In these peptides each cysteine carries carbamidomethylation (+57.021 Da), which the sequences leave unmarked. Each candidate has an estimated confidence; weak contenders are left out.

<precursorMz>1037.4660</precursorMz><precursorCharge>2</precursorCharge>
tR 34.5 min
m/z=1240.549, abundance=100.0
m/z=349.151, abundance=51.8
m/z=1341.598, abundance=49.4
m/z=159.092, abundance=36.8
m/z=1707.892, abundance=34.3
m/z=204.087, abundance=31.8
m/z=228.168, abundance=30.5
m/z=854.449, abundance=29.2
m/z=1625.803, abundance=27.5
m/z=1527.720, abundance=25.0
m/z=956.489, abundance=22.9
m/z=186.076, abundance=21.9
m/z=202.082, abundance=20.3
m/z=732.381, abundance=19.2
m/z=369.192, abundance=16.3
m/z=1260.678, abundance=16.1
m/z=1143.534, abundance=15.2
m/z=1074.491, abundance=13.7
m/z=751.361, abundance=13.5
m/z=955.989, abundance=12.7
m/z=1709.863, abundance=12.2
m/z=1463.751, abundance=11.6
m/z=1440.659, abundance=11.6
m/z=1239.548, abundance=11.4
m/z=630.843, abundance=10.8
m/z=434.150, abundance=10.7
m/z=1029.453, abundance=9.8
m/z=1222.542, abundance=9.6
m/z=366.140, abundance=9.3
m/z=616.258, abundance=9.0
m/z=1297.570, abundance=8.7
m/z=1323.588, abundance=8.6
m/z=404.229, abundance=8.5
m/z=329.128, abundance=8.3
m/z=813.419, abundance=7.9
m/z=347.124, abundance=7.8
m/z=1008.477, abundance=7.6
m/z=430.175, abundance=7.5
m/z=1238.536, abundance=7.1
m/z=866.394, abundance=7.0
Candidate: ISWCSVTPNYDH[Oxidation]HGAWK
Match probability: 35%
Runners-up: ISWCSVTPNYDHH[Oxidation]GAWK - 35%; ISWCSVTPNYDHHGAW[Oxidation]K - 5%
Observed mass: 2072.917 Da
Identified fragments for the leading candidate: 159.092 imm. W; 369.192 b3-H2O; 404.229 y3; 434.150 int(SWC); 616.258 b5-H2O; 751.361 y6; 866.394 y7; 1029.453 y8; 1222.542 y10-H2O; 1240.549 y10; 1323.588 b11; 1341.598 y11; 1440.659 y12; 1527.720 y13

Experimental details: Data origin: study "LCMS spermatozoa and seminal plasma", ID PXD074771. The sample under study is from Equus caballus. Recorded for this sample: material: spermatozoa (semen pellet). Protease for the digest: trypsin. Spectra from Q Exactive HF, fragmentation method HCD.